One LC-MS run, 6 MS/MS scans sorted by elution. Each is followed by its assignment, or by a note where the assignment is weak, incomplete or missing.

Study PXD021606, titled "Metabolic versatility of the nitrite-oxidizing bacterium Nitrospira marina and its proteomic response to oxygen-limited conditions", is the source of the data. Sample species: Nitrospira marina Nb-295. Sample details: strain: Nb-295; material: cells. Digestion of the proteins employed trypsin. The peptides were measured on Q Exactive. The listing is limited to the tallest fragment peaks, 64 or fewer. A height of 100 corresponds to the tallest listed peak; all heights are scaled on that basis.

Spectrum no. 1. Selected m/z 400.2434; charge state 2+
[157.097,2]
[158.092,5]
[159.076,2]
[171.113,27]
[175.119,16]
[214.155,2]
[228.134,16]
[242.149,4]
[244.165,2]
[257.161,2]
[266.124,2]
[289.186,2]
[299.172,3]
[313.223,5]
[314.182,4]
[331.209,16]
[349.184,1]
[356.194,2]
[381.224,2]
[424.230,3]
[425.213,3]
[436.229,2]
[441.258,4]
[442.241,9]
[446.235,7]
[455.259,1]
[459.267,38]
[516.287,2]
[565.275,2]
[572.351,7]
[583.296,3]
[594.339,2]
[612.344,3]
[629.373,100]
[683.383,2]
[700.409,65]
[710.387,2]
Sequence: no peptide assigned
Precursor neutral mass: 798.472 Da

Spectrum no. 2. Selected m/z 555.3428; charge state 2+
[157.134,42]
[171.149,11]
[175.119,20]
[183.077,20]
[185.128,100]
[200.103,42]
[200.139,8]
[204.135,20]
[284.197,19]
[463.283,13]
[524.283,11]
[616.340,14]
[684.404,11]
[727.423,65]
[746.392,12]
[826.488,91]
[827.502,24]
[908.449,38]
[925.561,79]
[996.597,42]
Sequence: IAVVGRPNVGK
Assignment confidence: 90%
Mass error: -0.6 ppm | Protein match: GTPase Der (der, A0A0K2GJ36) | Protein positions: 190-200 | Precursor neutral mass: 1108.671 Da
Marked peaks:
[157.134,42] (a2+)
[171.149,11] (unknown)
[175.119,20] (unknown)
[183.077,20] (unknown)
[185.128,100] (b2+)
[200.103,42] (unknown)
[200.139,8] (unknown)
[204.135,20] (y2+)
[284.197,19] (b3+)
[463.283,13] (y9++)
[524.283,11] (unknown)
[616.340,14] (unknown)
[684.404,11] (unknown)
[727.423,65] (y7+)
[746.392,12] (unknown)
[826.488,91] (y8+)
[827.502,24] (unknown)
[908.449,38] (unknown)
[925.561,79] (y9+)
[996.597,42] (y10+)

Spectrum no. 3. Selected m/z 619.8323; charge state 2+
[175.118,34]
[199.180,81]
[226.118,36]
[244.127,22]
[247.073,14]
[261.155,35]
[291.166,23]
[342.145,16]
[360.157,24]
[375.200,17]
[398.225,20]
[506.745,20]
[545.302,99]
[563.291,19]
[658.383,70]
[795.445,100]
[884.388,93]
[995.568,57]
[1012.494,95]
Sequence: not identified
Precursor neutral mass: 1237.650 Da

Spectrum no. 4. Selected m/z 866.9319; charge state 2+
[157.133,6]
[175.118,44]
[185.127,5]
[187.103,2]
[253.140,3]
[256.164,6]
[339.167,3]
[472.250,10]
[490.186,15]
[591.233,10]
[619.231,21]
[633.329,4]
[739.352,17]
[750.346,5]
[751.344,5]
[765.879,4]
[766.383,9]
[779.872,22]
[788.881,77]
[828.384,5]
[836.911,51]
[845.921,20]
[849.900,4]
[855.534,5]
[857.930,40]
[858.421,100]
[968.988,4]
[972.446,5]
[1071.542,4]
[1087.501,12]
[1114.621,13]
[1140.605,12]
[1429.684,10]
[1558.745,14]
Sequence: none found
Precursor neutral mass: 1731.849 Da

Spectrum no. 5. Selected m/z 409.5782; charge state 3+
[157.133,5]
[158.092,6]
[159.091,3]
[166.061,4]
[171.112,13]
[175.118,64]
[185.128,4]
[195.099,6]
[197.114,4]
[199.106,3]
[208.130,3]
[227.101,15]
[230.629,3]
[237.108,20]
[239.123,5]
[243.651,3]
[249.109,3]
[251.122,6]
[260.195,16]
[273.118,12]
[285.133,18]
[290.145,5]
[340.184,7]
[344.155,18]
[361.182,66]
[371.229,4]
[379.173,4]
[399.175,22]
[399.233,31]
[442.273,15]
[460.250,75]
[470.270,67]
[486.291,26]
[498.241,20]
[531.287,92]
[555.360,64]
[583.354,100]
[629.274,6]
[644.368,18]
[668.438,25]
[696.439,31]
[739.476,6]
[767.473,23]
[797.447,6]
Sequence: RLEALLAVADR
Assignment confidence: 99%
Mass error: -1.2 ppm | Protein match: ATP-dependent protease subunit HslV (hslV, A0ABM8QNI6) | Protein positions: 95-105 | Precursor neutral mass: 1225.713 Da
Marked peaks:
[157.133,5] (AL-CO internal)
[158.092,6] (y1-NH3+)
[159.091,3] (unknown)
[166.061,4] (unknown)
[171.112,13] (AV internal)
[175.118,64] (y1+)
[185.128,4] (AL internal)
[195.099,6] (unknown)
[197.114,4] (unknown)
[199.106,3] (unknown)
[208.130,3] (unknown)
[227.101,15] (unknown)
[230.629,3] (y4++)
[237.108,20] (unknown)
[239.123,5] (unknown)
[243.651,3] (unknown)
[249.109,3] (unknown)
[251.122,6] (unknown)
[260.195,16] (unknown)
[273.118,12] (y2-NH3+)
[285.133,18] (unknown)
[290.145,5] (y2+)
[340.184,7] (unknown)
[344.155,18] (y3-NH3+)
[361.182,66] (y3+)
[371.229,4] (unknown)
[379.173,4] (unknown)
[399.175,22] (unknown)
[399.233,31] (b3+)
[442.273,15] (a4+)
[460.250,75] (y4+)
[470.270,67] (b4+)
[486.291,26] (unknown)
[498.241,20] (unknown)
[531.287,92] (y5+)
[555.360,64] (a5+)
[583.354,100] (b5+)
[629.274,6] (unknown)
[644.368,18] (y6+)
[668.438,25] (a6+)
[696.439,31] (b6+)
[739.476,6] (a7+)
[767.473,23] (b7+)
[797.447,6] (unknown)

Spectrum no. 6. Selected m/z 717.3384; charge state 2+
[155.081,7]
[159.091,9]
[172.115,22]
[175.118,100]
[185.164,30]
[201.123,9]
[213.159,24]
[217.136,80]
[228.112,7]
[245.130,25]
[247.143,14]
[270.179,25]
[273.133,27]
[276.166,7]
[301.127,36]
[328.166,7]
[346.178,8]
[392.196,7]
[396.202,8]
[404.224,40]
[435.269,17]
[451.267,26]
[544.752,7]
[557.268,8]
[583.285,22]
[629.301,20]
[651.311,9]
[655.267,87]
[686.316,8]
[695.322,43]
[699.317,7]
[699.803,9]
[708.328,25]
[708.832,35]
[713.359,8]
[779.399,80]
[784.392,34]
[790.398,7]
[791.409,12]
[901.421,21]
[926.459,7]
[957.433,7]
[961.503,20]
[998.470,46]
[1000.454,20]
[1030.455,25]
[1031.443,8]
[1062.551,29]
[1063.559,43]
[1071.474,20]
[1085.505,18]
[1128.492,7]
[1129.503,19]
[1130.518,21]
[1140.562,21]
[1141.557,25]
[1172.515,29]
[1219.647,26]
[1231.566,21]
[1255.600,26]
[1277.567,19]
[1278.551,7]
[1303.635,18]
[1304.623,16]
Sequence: none found
Precursor neutral mass: 1432.662 Da